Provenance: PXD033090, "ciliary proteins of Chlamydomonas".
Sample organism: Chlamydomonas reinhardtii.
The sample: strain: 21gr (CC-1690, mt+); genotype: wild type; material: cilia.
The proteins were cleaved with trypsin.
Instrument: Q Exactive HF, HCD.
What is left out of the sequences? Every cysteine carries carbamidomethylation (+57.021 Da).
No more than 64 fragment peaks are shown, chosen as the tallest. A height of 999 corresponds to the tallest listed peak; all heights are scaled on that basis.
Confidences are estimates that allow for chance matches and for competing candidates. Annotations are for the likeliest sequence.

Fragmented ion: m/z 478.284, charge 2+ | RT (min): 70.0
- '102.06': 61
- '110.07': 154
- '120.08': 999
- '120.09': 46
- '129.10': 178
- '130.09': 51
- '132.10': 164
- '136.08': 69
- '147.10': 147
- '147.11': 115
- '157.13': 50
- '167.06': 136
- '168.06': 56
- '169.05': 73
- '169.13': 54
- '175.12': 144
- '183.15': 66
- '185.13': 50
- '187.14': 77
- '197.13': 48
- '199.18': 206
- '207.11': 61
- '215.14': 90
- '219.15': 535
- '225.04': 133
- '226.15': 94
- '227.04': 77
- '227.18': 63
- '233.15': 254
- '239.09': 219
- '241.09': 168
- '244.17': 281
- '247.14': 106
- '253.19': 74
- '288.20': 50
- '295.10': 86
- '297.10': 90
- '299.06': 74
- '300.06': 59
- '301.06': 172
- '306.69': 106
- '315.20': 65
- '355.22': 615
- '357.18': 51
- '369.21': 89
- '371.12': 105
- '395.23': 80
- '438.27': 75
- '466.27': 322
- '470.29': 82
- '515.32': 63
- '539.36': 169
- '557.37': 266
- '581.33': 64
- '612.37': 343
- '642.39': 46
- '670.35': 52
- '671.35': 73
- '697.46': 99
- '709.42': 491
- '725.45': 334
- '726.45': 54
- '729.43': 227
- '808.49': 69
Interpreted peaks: 147.11 y1, 244.17 y2, 315.20 y3, 515.32 y5, 612.37 y6, 306.69 y6(2+), 709.42 y7, 355.22 y7(2+), 247.14 b2, 129.10 y1-18, 130.09 y1-17, 226.15 y2-18, 219.15 a2, 369.21 int(PSLA), 395.23 int(PPSL), 466.27 int(PPSLA), 120.08 imm. F
Sequence: VFPPSLAPK 0.99
Modified residues: none
Monoisotopic mass: 954.5539 Da
Share of listed intensity explained: 47%
Cleavages seen: 6 of 8
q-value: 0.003
Organism: Chlamydomonas reinhardtii